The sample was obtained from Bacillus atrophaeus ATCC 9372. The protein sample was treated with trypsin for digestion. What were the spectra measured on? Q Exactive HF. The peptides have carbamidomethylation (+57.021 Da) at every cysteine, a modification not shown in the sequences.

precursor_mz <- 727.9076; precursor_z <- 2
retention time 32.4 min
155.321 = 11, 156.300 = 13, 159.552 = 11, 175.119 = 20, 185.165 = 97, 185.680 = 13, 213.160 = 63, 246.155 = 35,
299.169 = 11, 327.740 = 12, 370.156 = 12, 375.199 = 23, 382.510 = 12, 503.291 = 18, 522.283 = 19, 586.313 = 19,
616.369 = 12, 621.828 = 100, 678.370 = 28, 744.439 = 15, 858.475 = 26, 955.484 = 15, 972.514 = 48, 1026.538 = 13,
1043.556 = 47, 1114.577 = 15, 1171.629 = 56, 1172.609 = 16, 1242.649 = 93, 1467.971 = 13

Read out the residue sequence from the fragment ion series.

The neutral mass calculated from the precursor m/z 727.9076 and charge 2+ is 1453.801 Da.

y series, read from the C-terminus, starting from water plus a proton (19.018):
y1 175.119: +156.101 = R
y2 246.155: +71.036 = A
y3 375.199: +129.044 = E
y4 503.291: +128.092 = K
y5 616.369: +113.078 = L/I
y6 744.439: +128.070 = Q
y7 858.475: +114.036 = N
y8 972.514: +114.039 = N
y9 1043.556: +71.042 = A
y10 1114.577: +71.021 = A
y(n) 1242.649: +128.072 = maybe Q, or A + G; order not shown
MH+ minus the last y ion: 212.16 = maybe L/I + V; order not shown

These steps get as far as {212.16}{128.072}AANNQLKEAR, leaving the gaps open. Any L could be I.

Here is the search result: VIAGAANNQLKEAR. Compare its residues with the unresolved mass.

VI accounts for the 212.16 gap (calc. 212.152).
AG accounts for the 128.072 gap (calc. 128.059).
Its calculated mass is 1453.800 Da, and the precursor gives 1453.801.

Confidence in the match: 99%
Assigned peaks: y1 = 175.119, y2 = 246.155, y3 = 375.199, y4 = 503.291, y5 = 616.369, y6 = 744.439, y7 = 858.475, y8 = 972.514, y9 = 1043.556, y9²⁺ = 522.283, y10 = 1114.577, y11 = 1171.629, y11²⁺ = 586.313, y12 = 1242.649, y12²⁺ = 621.828, y13²⁺ = 678.370, b2 = 213.160, y8-NH3 = 955.484, y9-NH3 = 1026.538, a2 = 185.165